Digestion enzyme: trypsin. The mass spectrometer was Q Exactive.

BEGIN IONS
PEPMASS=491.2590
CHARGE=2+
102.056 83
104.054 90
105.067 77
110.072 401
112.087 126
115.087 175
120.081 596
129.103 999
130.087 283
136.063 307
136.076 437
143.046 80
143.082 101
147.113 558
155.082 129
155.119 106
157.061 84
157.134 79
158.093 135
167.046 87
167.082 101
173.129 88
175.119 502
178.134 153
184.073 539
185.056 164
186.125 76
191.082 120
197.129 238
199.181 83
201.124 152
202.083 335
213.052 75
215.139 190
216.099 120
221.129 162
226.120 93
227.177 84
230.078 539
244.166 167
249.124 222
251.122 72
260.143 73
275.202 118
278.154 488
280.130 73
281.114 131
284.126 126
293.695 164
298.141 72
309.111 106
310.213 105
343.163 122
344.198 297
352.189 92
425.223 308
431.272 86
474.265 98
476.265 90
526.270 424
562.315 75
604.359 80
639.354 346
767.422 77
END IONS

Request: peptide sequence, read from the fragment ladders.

The precursor appears at m/z 491.2590 with charge 2+; its neutral mass is 980.503 Da.

y fragments, read from the C-terminus, starting with one water and one proton (19.018):
y1 147.113: +128.095 = K
y2 278.154: +131.041 = M
y3 425.223: +147.069 = F
y4 526.270: +101.047 = T
y5 639.354: +113.084 = L/I
Between the last y ion and the whole peptide (MH+): 342.16 = an open gap

b-ion series, N-terminus onward, starting at 1.007 (a proton):
b2 230.078: +229.071 = a gap, perhaps D + N
b3 343.163: +113.085 = L/I

Result: {229.071}LLTFMK, incomplete where a mass is shown. L stands for leucine or isoleucine, which have the same mass.

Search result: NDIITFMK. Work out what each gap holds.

229.071 Da is ND, whose residues add up to 229.070.
The peptide's calculated mass is 980.500 Da.

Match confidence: 0.99
Annotated peaks: [(104.05, "imm(M)"), (120.08, "imm(F)"), (129.10, "y1-H2O"), (130.09, "y1-NH3"), (147.11, "y1"), (202.08, "a2"), (213.05, "b2-NH3"), (230.08, "b2"), (260.14, "y2-H2O"), (278.15, "y2"), (343.16, "b3"), (425.22, "y3"), (526.27, "y4"), (639.35, "y5")]